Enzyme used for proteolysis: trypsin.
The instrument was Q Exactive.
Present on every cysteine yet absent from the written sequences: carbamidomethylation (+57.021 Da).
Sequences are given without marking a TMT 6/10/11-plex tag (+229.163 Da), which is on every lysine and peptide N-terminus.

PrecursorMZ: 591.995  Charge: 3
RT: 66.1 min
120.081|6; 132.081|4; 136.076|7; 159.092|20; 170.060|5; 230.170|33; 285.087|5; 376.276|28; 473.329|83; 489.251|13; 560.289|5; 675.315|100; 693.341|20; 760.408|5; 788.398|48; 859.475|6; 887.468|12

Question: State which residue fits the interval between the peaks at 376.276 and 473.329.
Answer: The distance between the peaks is 97.053, which fits the residue mass of proline (P), 97.053.

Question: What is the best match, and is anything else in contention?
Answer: GSDADLVIWDPK 99%

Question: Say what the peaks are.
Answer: {"675.315": "b(5)", "473.329": "y(2)", "788.398": "b(6)", "230.170": "tag ion", "376.276": "y(1)", "159.092": "immonium W", "489.251": "b(3)", "887.468": "b(7)", "859.475": "a(7)", "560.289": "b(4)", "760.408": "a(6)"}